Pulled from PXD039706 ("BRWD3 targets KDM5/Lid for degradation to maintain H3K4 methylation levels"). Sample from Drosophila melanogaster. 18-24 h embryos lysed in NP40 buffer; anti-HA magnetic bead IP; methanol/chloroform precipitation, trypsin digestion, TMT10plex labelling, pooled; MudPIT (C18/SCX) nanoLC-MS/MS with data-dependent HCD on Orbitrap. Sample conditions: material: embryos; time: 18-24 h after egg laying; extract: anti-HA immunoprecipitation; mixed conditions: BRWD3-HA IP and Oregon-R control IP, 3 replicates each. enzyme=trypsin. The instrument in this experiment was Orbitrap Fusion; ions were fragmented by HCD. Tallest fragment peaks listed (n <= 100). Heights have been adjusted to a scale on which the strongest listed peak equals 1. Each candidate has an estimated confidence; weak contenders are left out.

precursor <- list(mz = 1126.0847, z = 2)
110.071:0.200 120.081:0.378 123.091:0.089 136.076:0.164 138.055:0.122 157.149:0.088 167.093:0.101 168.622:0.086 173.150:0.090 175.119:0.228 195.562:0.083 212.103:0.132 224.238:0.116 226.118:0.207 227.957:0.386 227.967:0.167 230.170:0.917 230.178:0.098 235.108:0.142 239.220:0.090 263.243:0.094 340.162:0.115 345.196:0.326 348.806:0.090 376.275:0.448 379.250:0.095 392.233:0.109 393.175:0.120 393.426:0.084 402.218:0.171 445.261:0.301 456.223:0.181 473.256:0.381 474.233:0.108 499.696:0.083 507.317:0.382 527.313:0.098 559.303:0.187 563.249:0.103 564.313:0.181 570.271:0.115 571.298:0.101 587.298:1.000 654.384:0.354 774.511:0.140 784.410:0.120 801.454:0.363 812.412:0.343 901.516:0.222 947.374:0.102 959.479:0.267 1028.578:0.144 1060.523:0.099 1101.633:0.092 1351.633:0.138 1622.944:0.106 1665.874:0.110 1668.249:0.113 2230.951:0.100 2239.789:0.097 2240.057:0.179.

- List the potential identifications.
  1) (+229.16)-DGANPQFTYQVFFMK(+229.16): almost certain

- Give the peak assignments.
  immonium F = 120.081, immonium Y = 136.076, NP internal = 212.103, PQ internal = 226.118, whole tag = 230.170, NPQ internal = 340.162, b1 = 345.196, y1 = 376.275, TYQ internal = 393.175, b2 = 402.218, a3 = 445.261, b3 = 473.256, PQFT internal = 474.233, y2 = 507.317, a4 = 559.303, b4-17 = 570.271, b4 = 587.298, y3 = 654.384, y10(2+) = 784.410, y4 = 801.454, b6 = 812.412, b7 = 959.479, y6 = 1028.578, b8 = 1060.523

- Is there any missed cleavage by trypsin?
  No, none.